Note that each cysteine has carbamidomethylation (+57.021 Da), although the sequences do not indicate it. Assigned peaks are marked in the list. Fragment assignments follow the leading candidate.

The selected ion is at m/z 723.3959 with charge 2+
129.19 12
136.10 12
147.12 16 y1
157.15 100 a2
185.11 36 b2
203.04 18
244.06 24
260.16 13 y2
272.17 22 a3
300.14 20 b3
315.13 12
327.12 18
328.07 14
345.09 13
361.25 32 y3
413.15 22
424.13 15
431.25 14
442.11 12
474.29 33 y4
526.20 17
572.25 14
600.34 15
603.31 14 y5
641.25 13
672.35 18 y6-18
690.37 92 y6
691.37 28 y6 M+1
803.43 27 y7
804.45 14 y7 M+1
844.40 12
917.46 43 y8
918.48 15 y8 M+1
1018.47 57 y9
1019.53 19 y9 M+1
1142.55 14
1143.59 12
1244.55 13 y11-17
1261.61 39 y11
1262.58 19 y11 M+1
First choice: AIDQTNISELTLK
Probability: 0.99
Formula: C62H108N16O23; Error: -0.1 ppm; Intensity explained: 70%; Source protein: Biotin carboxyl carrier protein of acetyl-CoA carboxylase (Tery_1314, Q116D5); Organism: Trichodesmium erythraeum

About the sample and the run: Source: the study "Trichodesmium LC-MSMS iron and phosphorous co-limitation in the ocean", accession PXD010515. The biological material was derived from Trichodesmium erythraeum IMS101. For digestion, trypsin was used. Spectrometer: Orbitrap Fusion. Expect fragment mass errors of up to 0.5 m/z.